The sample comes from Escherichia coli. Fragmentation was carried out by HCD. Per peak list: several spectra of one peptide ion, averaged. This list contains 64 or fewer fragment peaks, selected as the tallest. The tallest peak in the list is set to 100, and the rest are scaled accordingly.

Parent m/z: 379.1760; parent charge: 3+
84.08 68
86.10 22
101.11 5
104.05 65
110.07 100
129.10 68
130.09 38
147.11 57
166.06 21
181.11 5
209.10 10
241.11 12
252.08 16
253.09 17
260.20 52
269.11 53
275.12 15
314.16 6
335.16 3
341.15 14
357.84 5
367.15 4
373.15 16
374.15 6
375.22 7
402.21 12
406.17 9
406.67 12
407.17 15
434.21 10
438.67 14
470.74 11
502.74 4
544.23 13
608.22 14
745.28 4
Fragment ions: y1 +K (147.11), y2 +L (260.20), y3 +D (375.22), y7++ (434.21), y8++ +H (502.74), b2 +MH (269.11), b3 +H (406.17), b7++ (438.67), y1-H2O (129.10), y1-NH3 (130.09), y7-CH4SO++ (402.21), y8-CH4SO++ (470.74), a2 (241.11), parent-CH4SO+++ (357.84), int(HA-CO) (181.11), int(HA) (209.10), int(HD) (253.09), int(HH) (275.12), imm K-NH3 (84.08), imm L/I (86.10), imm K (101.11), imm M (104.05), imm H (110.07)
Best match: MHHAM[+15.9949]HDLK
Confidence: high, 99%
PTMs: oxidation on M5
Theoretical neutral mass: 1134.5063 Da
Explained intensity: 82%
Backbone bonds with an ion: 6 of 8
Protein's organism: Escherichia coli